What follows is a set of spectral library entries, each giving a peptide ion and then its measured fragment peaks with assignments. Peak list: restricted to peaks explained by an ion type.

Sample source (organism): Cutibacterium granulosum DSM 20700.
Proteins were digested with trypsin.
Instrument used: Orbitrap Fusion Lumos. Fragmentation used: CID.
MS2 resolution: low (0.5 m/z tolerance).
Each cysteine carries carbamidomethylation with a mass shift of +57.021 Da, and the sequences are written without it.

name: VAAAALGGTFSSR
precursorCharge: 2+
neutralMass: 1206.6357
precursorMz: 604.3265
data:
  242.2: 4  # b3
  262.2: 8  # y2
  285.2: 8  # a4
  349.2: 16  # y3
  384.2: 20  # b5
  469.3: 7  # a6
  496.3: 13  # y4
  497.3: 70  # b6
  498.3: 16  # b6 isotope
  554.4: 31  # b7
  555.3: 7  # b7 isotope
  593.4: 2  # b8-H2O
  595.5: 37  # precursor-H2O(2+)
  597.3: 5  # y5
  611.4: 3  # b8
  636.3: 3  # y6-H2O
  654.4: 35  # y6
  655.4: 12  # y6 isotope
  693.4: 5  # y7-H2O
  711.4: 100  # y7
  824.5: 30  # y8
  825.4: 11  # y8 isotope
  841.6: 3  # b10-H2O
  859.5: 5  # b10
  895.5: 11  # y9
  946.6: 5  # b11
  966.5: 4  # y10
  967.5: 2  # y10 isotope
  1037.5: 3  # y11
Match probability: 0.99